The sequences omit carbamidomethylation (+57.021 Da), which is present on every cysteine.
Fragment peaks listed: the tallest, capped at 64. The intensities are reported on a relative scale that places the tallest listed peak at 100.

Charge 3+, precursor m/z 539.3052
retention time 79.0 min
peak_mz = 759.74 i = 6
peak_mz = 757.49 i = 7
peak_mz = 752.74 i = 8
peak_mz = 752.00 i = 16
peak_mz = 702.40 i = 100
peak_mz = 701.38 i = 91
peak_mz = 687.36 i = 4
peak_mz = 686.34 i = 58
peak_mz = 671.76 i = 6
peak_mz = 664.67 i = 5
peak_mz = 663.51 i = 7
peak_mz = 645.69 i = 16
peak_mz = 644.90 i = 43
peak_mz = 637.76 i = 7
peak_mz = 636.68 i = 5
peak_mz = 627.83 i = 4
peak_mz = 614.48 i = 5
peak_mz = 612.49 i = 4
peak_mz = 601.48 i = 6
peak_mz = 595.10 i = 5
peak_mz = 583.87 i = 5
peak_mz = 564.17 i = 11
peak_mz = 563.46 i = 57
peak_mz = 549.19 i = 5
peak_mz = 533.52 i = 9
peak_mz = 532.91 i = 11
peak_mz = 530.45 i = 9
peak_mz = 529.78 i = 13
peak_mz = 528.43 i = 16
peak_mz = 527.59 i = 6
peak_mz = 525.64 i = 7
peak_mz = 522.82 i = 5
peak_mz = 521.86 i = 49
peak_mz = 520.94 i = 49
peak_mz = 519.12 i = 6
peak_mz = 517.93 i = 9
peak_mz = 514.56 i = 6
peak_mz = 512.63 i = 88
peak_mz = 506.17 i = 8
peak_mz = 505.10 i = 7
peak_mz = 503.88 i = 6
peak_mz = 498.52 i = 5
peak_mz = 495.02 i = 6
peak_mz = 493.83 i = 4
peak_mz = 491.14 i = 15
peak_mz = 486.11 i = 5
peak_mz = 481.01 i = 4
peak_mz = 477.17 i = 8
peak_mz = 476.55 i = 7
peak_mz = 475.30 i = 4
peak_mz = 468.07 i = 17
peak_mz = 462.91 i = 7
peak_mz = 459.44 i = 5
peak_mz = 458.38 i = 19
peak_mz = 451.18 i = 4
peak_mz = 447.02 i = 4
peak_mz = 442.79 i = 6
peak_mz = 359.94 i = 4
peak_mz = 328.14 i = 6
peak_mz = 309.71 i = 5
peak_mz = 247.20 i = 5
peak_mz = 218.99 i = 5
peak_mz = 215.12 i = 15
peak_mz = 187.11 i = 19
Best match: ITIYPIPHMYVIR, probability 99%
Elemental formula: C78H122N18O17S; Monoisotopic mass: 1614.8956 Da
Explained peaks:
mz,ion
187.11,a2
215.12,b2
328.14,b3
458.38,y7^2
468.07,y11^3 or b8^2
491.14,b4
563.46,y9^2
644.90,y10^2
701.38,b6 or y11^2
752.00,y12^2

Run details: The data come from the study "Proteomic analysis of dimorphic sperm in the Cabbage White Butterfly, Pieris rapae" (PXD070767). The biological material was derived from Pieris rapae rapae. Sample details: health: wild-caught adult male. The digestion used trypsin. Acquired on Orbitrap Fusion Lumos with CID. Fragment tolerance: 0.5 m/z.